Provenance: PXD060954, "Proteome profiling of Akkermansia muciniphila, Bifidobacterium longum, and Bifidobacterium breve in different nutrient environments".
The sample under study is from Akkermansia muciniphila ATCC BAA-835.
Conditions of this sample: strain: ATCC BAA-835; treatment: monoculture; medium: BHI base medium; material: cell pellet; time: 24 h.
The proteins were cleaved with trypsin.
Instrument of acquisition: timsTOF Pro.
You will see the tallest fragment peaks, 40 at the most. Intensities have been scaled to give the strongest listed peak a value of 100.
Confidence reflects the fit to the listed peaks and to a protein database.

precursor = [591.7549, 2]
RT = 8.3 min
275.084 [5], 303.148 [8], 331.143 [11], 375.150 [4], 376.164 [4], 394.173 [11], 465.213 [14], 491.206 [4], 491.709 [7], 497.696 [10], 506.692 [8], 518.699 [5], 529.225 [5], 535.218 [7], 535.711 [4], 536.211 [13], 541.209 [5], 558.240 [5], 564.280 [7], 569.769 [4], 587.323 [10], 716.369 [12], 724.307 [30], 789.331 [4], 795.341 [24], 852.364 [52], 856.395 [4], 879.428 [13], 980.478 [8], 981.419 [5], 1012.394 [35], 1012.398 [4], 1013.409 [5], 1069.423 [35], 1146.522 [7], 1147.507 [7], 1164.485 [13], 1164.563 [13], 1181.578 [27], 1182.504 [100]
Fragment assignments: 394.173 [y(3)], 465.213 [y(4)], 564.280 [y(5)], 724.307 [y(6)], 795.341 [y(7)], 852.364 [y(8)], 1012.398 [y(9)], 1069.423 [y(10)], 535.218 [y(10)^2+], 331.143 [b(3)], 789.331 [b(8)], 376.164 [y(3)-18], 497.696 [y(9)-18^2+], 303.148 [a(3)], 1182.504 [parent]
Rank 1: IGC(cam)GAC(cam)VASC(cam)K
Reliability: 0.99
Mods: carbamidomethylation on C3, carbamidomethylation on C6 and carbamidomethylation on C10; Chemical formula: C45H79N15O16S3; Monoisotopic mass: 1181.4991 Da; Share of listed intensity explained: 58%; Cleavages seen: 8 of 10; Protein match: 4Fe-4S ferredoxin iron-sulfur binding domain protein (Amuc_0984, B2UQS8); Observed mass: 1181.495 Da; Termini: one end was not made by the enzyme